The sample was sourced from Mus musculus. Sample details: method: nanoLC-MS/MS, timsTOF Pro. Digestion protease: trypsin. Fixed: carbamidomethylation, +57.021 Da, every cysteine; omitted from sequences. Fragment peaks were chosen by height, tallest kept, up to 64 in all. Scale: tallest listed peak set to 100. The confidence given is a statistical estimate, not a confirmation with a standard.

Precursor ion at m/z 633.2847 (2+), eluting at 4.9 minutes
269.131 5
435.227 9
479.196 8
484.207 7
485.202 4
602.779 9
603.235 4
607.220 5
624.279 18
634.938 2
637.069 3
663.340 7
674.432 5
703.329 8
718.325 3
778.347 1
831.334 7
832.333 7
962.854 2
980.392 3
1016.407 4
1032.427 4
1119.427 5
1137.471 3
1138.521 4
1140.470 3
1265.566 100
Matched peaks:
* 435.23 = y5
* 479.20 = b9-H2O(2+)
* 603.24 = b5
* 624.28 = precursor-H2O(2+)
* 663.34 = y7
* 778.35 = y8
* 831.33 = b7
* 832.33 = b7 iso1
* 1032.43 = b10
* 1265.57 = precursor
Candidate: ERDSDIDSGGSK
ID confidence: 90%
PTMs: none
Molecular formula: C48H80N16O24
Calculated monoisotopic mass: 1264.5531 Da
Mass error: +1.3 ppm
Backbone bonds with an ion: 4 of 11
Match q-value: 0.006
Protein match: Cylicin-1 (Cylc1, A0A1B0GR13)
Protein's organism: Mus musculus
Measured neutral mass: 1264.555 Da